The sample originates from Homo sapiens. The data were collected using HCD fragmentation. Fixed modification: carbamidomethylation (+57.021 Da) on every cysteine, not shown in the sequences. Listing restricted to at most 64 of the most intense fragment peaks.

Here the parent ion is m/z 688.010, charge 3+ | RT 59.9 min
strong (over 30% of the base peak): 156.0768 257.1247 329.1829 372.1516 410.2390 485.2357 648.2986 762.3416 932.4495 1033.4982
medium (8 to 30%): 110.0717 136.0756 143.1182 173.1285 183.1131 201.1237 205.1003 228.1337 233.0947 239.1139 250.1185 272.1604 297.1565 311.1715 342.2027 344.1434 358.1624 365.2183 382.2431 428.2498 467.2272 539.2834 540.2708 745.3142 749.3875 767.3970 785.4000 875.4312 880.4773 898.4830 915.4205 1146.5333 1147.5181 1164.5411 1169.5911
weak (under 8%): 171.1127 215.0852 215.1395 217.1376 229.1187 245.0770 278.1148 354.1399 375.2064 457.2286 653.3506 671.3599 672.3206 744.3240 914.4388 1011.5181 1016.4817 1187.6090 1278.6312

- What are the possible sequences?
  GGLTVEDLIMTGINYLDTH
Reliability: 99%
Could also be: -

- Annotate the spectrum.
  762.3416 [y6]; 648.2986 [y5]; 257.1247 [y2]; 932.4495 [y8]; 485.2357 [y4]; 372.1516 [y3]; 156.0768 [y1]; 1033.4982 [y9]; 329.1829 [b4]; 410.2390 [b5-H2O]; 311.1715 [b4-H2O]; 228.1337 [b3]; 767.3970 [b8-H2O]; 880.4773 [b9-H2O]; 875.4312 [y7]; 1164.5411 [y10]; 1146.5333 [y10-H2O]; 898.4830 [b9]; 239.1139 [y2-H2O]; 143.1182 [internal GL-CO]; 1147.5181 [y10-NH3]; 785.4000 [b8]; 745.3142 [y6-NH3]; 110.0717 [imm. H]; 358.1624 [internal EDL]; 250.1185 [internal NY-CO]; 233.0947 [internal MT]; 136.0756 [imm. Y]; 467.2272 [y4-H2O]; 1169.5911 [b12-H2O]; 539.2834 [b6-H2O]; 205.1003 [internal MT-CO]; 201.1237 [internal TV]; 344.1434 [internal VED]; 428.2498 [b5]; 915.4205 [y8-NH3]; 342.2027 [internal DLI]; 173.1285 [internal TV-CO]; 183.1131 [internal TV-H2O]; 272.1604 [internal GLT]; 278.1148 [internal NY]; 1011.5181 [b10-H2O]; 1187.6090 [b12]; 229.1187 [internal VE]; 215.0852 [internal MT-H2O]; 457.2286 [internal VEDL]; 171.1127 [internal GL]; 245.0770 [internal ED]; 215.1395 [internal LT]; 914.4388 [y8-H2O]; 1016.4817 [y9-NH3]; 744.3240 [y6-H2O]; 354.1399 [y3-H2O]; 672.3206 [b7]

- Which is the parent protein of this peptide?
  Outer dynein arm-docking complex subunit 4 (ODAD4, Q96NG3), residues 217 to 235.

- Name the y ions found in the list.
  y1, y2, y3, y4, y5, y6, y7, y8, y9 and y10.

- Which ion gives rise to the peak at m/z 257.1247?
  The peak at m/z 257.1247 is y2: the last 2 residues (TH), charge 1+.